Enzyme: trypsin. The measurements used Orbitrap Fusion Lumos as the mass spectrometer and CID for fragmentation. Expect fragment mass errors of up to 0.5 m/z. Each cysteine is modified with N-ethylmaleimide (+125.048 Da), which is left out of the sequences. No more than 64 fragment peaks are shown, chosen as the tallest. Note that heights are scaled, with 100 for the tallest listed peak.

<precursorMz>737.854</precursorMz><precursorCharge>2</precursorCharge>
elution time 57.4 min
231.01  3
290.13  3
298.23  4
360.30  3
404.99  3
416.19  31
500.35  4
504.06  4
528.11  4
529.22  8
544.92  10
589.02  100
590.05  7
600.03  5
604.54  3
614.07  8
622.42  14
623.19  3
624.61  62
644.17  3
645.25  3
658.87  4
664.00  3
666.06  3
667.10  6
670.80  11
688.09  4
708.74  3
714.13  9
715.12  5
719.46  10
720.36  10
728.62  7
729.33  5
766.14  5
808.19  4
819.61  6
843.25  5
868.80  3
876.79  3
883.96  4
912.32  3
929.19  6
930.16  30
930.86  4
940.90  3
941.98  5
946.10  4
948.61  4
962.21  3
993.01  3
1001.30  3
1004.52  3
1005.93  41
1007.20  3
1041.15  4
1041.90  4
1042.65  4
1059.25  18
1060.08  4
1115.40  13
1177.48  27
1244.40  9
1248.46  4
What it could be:
#1 VMENASENAIFLH [firm, 99%]
Modifications: none | Calculated mass: 1473.6922 Da | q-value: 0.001 | Measured neutral mass: 1473.693 Da | Residues whose order the peaks leave open: V1-M2, F11-H13
Peak assignments: b2+ (231.01), y3+ (416.19), b5-NH3+ (528.11), y4+ (529.22), b5+ (544.92), y5+ (600.03), b6-H2O+ (614.07), y11++ (622.42), y6+ (714.13), y6+ isotope (715.12), y7+ (843.25), y8-H2O+ (912.32), b9-NH3+ (929.19), y8+ (930.16), b9+ (946.10), y9+ (1001.30), b10-H2O+ (1041.15), b10+ (1059.25), b10+ isotope (1060.08), y10+ (1115.40), y11+ (1244.40)